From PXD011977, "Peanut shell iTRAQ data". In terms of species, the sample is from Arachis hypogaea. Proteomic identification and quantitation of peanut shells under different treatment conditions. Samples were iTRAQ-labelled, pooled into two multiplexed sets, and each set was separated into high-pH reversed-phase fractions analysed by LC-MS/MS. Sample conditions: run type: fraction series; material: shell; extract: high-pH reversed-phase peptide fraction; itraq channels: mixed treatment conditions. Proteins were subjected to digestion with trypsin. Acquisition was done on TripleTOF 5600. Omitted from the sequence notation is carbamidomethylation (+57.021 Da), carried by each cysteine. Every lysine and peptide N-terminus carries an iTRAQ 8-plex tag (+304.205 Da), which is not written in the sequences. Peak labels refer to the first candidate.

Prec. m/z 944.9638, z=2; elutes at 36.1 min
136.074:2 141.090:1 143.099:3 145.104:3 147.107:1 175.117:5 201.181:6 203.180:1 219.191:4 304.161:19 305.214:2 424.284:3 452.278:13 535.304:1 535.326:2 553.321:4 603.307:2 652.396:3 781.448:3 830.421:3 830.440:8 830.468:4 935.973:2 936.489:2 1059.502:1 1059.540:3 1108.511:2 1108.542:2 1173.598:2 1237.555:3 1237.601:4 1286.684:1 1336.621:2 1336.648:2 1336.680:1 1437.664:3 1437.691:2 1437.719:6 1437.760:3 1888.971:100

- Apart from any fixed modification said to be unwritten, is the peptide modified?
  No, none.

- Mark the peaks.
  - y1, 175.117
- y2, 304.161
- y5, 603.307
- y7, 830.440
- y9, 1108.542
- y10, 1237.555
- y11, 1336.648
- y12, 1437.691
- b1, 452.278
- b2, 553.321
- b3, 652.396
- b4, 781.448
- b6, 1059.540
- b2-H2O, 535.326
- a1, 424.284
- precursor-H2O²⁺, 935.973
- precursor-NH3²⁺, 936.489
- imm Y, 136.074
- whole tag, 305.214

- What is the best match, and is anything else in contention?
  1. FTVEYDNLLADER (very strong, 99%)

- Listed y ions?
  y1, y2, y5, y7, y9, y10, y11 and y12.

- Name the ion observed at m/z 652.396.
  m/z 652.396 corresponds to b3, i.e. the first 3 residues (FTV), charge 1+.

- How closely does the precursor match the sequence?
  Calculated m/z: 944.9833; error: -20.7 ppm.